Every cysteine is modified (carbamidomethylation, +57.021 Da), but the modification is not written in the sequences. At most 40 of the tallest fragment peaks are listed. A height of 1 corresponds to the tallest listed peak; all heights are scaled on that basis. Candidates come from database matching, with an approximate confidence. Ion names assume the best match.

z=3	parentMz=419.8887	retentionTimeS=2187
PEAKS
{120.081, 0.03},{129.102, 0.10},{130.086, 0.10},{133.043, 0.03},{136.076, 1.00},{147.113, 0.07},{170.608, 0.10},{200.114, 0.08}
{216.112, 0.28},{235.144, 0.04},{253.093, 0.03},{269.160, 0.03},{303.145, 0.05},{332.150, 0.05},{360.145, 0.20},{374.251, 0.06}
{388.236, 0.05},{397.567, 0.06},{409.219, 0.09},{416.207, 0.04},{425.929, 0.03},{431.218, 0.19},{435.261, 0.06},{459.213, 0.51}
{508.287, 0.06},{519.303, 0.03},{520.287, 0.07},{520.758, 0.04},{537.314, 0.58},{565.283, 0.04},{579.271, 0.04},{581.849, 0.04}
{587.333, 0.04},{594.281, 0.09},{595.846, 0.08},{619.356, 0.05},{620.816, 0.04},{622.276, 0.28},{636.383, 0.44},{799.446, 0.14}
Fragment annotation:
129.102  y1-H2O
130.086  y1-NH3
133.043  imm. C(cam)
136.076  imm. Y
147.113  y1
200.114  b1
269.160  y4^2
332.150  a2
360.145  b2
374.251  y3
431.218  a3
459.213  b3
519.303  y4-H2O
520.287  y4-NH3
520.758  b7^2
537.314  y4
594.281  a4
619.356  y5-NH3
622.276  b4
636.383  y5
799.446  y6
Proposed sequence: (carb)-RCVYVYRAK - fairly confident
Monoisotopic mass: 1256.6448 Da; Explained intensity: 77%; Bonds covered: 8 of 8; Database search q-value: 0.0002; Taxon: Trichoplusia ni; Measured neutral mass: 1256.644 Da

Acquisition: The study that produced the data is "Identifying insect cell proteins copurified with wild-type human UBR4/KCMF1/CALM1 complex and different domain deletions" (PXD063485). Source species: Trichoplusia ni. Conditions of this sample: strain: High Five cells; material: purified recombinant human UBR4/KCMF1/CALM1 complex with copurified insect proteins; extract: HisTrap affinity and size-exclusion purification. The proteins underwent trypsin digestion. Fragmentation by HCD; spectra measured on Orbitrap Exploris 480.